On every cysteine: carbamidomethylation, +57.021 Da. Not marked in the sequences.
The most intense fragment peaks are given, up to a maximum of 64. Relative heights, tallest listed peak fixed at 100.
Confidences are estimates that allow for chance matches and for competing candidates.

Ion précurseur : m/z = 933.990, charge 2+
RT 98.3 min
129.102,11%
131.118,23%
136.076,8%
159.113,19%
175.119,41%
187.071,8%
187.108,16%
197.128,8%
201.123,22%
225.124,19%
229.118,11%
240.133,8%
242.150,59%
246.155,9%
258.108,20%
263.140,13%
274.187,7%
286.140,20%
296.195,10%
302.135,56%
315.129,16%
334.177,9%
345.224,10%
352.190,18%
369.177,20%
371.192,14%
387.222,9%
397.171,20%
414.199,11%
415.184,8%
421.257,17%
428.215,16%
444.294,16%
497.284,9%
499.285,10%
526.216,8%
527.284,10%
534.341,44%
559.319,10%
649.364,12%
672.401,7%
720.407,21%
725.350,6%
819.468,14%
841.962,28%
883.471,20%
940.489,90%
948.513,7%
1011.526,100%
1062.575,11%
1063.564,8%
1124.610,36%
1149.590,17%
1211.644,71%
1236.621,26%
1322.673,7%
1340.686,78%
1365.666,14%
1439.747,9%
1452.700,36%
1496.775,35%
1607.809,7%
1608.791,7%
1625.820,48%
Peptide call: IQEGVESLAGYADIFVR (90%)
Mods: none; Theoretical neutral mass: 1865.9523 Da; Backbone bonds with an ion: 15 of 16; Residues the ladder does not order: I1-Q2
Annotated peaks: 136.076: imm Y; 175.119: y_1; 187.071: int. EG; 201.123: int. SL; 225.124: b_2-NH3; 229.118: int. VE; 242.150: b_2; 258.108: int. QE; 274.187: y_2; 286.140: int. EGV; 315.129: int. QEG; 371.192: b_3; 414.199: int. QEGV; 415.184: int. EGVE; 421.257: y_3; 428.215: b_4; 499.285: a_5; 527.284: b_5; 534.341: y_4; 649.364: y_5; 720.407: y_6; 725.350: b_7-H2O; 883.471: y_7; 940.489: y_8; 1011.526: y_9; 1124.610: y_10; 1211.644: y_11; 1322.673: y_12-H2O; 1340.686: y_12; 1439.747: y_13; 1496.775: y_14; 1607.809: y_15-H2O; 1608.791: y_15-NH3; 1625.820: y_15
Further peaks fit a co-eluting peptide: SVDISESSNEFLDVVAR, 2+, precursor 933.96. Ions: 187.108: b_2; 246.155: y_2; 302.135: b_3; 345.224: y_3; 444.294: y_4; 559.319: y_5; 672.401: y_6; 819.468: y_7; 948.513: y_8; 1149.590: y_10; 1236.621: y_11; 1365.666: y_12; 1452.700: y_13

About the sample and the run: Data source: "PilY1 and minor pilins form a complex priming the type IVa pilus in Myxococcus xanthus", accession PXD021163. Taxonomy: Myxococcus xanthus DK 1622. Sample details: strain: DK1622 derivative. Enzymatic digestion was performed using trypsin. For these measurements the instrument was Q Exactive.